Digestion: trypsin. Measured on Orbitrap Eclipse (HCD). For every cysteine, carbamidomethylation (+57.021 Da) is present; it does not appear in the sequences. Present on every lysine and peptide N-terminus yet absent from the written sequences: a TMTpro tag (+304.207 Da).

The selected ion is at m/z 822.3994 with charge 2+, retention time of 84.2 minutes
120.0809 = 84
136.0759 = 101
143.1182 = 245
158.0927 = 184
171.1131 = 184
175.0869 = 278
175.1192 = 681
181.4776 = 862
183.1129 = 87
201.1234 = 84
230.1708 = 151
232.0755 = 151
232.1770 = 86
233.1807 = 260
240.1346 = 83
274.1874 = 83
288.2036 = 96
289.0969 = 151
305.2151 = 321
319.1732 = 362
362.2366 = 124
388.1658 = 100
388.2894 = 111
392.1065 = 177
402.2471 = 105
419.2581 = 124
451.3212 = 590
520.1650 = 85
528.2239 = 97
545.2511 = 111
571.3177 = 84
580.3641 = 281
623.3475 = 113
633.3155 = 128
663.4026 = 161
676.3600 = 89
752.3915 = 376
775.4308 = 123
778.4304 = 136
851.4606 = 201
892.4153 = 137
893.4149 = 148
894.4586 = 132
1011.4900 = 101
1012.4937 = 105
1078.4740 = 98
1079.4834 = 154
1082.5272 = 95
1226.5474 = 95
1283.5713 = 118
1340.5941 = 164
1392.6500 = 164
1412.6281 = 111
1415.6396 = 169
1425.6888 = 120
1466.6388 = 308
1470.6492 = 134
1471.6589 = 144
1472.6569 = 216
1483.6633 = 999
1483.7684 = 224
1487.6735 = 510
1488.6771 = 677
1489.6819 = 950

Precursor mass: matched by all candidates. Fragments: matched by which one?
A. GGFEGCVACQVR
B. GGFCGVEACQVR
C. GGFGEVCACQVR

Select C (GGFGEVCACQVR). The number of matched b and y ions is 11 for A, 9 for B and 13 for C.

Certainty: 99%
Ions assigned:
F immonium	120.0809
y1-NH3	158.0927
y1	175.1192
y2	274.1874
intact tag	305.2151
b1	362.2366
y3	402.2471
b2	419.2581
y4-NH3	545.2511
b4	623.3475
y5	633.3155
b5	752.3915
b6	851.4606
y7	892.4153
y7 isotope	893.4149
b7	1011.4900
b7 isotope	1012.4937
y9	1078.4740
b8	1082.5272